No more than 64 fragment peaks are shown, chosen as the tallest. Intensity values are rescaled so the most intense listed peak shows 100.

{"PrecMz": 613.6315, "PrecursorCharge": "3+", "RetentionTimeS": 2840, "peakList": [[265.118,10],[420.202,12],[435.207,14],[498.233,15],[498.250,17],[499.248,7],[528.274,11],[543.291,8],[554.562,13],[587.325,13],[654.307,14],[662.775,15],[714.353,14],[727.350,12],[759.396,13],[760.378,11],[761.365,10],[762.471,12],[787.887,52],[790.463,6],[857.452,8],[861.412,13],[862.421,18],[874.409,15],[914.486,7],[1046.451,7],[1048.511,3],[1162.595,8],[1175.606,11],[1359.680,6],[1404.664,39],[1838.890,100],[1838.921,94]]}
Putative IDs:
1. TYGLNDKWTVYHN(deam)AR (prob. 0.75)
Neutral mass: 1837.873 Da
Ion assignments: {"p": 1838.890, "y13++": 787.887, "y11": 1404.664, "y4": 498.250, "y7": 861.412, "y6": 760.378, "y9": 1175.606, "b2": 265.118}

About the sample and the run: The biological material was derived from Flavobacterium johnsoniae. Sample conditions: medium: CYE medium. Cleavage enzyme: trypsin. Recorded on timsTOF Pro.